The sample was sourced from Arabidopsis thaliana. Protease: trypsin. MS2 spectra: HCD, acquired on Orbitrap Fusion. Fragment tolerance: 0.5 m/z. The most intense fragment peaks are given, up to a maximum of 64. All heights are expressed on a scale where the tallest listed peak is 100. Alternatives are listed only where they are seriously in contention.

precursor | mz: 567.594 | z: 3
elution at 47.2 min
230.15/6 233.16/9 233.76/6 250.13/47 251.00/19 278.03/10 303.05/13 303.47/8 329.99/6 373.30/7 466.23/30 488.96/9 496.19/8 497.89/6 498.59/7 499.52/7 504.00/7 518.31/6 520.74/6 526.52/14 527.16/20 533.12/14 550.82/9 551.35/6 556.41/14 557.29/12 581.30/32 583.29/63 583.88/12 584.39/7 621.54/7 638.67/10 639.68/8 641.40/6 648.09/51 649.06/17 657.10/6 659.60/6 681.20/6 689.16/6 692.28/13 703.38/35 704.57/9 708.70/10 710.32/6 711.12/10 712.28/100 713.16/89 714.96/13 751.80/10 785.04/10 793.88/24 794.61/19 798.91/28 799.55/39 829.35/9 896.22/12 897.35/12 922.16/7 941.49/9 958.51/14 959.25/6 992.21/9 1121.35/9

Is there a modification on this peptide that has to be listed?
No, nothing to report.

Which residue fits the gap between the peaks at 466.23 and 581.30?
With a residue mass of 115.03, aspartate (D) matches the gap of 115.07.

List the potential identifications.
{"NYEELRWEDYQR": "99%"}

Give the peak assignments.
233.76 y(3)²⁺
250.13 a(2)
278.03 b(2)
303.05 y(2)
466.23 y(3)
496.19 b(7)²⁺
527.16 y(7)²⁺
581.30 y(4)
583.29 y(8)²⁺
648.09 y(9)²⁺
692.28 y(5)-H2O
703.38 y(10)-H2O²⁺
710.32 y(5)
712.28 y(10)²⁺
793.88 y(11)²⁺
896.22 y(6)

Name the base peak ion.
m/z 712.28 represents y(10)²⁺, namely the last 10 residues (EELRWEDYQR), charge 2+.